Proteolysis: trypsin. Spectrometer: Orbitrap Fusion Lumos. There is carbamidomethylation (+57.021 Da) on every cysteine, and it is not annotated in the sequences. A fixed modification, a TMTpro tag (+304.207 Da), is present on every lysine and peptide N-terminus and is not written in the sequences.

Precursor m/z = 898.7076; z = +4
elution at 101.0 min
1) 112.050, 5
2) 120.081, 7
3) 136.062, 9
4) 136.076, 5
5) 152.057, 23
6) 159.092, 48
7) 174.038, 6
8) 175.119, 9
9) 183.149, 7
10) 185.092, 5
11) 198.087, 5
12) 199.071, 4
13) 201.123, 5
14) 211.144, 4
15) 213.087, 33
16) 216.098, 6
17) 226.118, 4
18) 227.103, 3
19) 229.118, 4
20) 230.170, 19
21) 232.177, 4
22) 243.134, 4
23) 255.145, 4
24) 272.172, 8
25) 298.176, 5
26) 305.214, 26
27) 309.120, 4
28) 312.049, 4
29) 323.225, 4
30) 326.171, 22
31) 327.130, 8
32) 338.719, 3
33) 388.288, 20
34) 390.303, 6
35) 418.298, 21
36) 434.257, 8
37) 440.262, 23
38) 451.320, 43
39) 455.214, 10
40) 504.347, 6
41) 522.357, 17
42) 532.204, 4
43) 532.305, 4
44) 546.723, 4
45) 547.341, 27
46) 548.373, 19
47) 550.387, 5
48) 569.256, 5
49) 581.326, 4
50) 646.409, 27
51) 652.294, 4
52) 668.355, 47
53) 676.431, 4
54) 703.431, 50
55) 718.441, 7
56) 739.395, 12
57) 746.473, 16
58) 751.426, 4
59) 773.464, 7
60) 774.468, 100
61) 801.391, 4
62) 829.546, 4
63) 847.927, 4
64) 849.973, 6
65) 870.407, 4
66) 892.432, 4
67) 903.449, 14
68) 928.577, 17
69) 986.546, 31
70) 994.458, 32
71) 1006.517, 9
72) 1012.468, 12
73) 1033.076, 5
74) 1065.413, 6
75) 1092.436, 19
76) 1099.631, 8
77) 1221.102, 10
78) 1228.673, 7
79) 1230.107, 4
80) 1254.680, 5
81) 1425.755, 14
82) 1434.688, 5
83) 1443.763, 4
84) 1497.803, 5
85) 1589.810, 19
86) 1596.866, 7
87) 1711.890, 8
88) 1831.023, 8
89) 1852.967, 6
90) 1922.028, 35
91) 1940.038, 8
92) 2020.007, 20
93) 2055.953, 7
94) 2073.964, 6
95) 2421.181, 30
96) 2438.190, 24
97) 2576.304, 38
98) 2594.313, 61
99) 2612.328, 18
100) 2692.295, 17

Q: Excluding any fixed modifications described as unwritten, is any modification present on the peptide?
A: Yes, it has phosphorylation on S21.

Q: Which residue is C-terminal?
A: That is arginine (R).

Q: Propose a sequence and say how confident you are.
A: IEVGAPDLENTEPIDVAKPCS(ph)PMPAPR (high, 99%)

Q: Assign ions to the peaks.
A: y1 175.12, int PI-CO 183.15, int PD-CO 185.09, int NT-H2O 198.09, int EV-CO 201.12, int PI 211.14, int PD 213.09, int NT 216.10, int GAP 226.12, int EP 227.10, int EV 229.12, int LE 243.13, y2-NH3 255.15, y2 272.17, whole tag 305.21, y6-NH3^2 326.17, a1 390.30, b1 418.30, y4 440.26, int PDLE 455.21, int AK 504.35, y9^2 546.72, b2 547.34, int PDLEN 569.26, b3 646.41, y6 668.36, b4 703.43, int DVAK 718.44, a5 746.47, b5 774.47, y12^2 847.93, int PIDVAK 928.58, b7 986.55, y9-H3PO4 994.46, y9 1092.44, b8 1099.63, b9 1228.67, b11-H2O 1425.76, b11 1443.76, y11-H3PO4 1497.80, y12-H3PO4 1596.87, y13-H3PO4 1711.89, y15-H3PO4 1922.03, y15 2020.01

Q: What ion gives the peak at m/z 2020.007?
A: m/z 2020.007 represents y15, namely the last 15 residues (PIDVAKPCSPMPAPR), charge 1+.

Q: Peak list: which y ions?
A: y1, y2, y4, y6, y9, y12 and y15.